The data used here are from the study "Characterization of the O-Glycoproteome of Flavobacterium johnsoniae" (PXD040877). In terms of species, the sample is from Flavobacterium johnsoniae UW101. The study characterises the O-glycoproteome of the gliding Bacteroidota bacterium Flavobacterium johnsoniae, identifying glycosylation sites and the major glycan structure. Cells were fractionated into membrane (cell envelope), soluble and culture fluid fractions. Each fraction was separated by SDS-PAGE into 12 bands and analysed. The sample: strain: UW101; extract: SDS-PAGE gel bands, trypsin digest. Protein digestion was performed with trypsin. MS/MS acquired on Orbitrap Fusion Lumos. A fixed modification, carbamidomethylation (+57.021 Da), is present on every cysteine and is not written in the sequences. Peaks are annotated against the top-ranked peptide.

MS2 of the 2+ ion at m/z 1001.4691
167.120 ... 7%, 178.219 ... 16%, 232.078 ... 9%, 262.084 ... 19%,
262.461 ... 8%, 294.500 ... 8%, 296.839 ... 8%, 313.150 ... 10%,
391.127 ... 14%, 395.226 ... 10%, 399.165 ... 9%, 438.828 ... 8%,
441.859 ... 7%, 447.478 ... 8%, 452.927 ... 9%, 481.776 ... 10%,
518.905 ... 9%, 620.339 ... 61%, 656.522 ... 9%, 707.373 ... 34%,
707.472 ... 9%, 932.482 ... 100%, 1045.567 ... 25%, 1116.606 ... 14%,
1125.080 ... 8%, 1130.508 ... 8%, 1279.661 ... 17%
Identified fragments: 395.226 = y3 +TFK, 620.339 = y5 +PQ, 707.373 = y6 +S, 932.482 = y8 +PQ, 1045.567 = y9 +L, 1116.606 = y10 +A, 1279.661 = y11 +Y, 262.084 = b2 +M[Oxidation]N, 391.127 = b3 +E, 313.150 = int PQS
Proposed peptide: M[Oxidation]NEGQFYALPQSPQTFK [confident]
Mods: oxidation on M1 | Monoisotopic mass: 2000.9302 Da | Intensity explained: 67% | Bond coverage: 9 of 16 | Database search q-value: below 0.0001 | Protein: Aspartate--tRNA ligase (aspS, A5FKJ2) | Position in protein: 185-201 | Species: Flavobacterium johnsoniae | Stretches of unproven order: M1-N2, G4-F6, P10-Q11, P13-Q14, T15-K17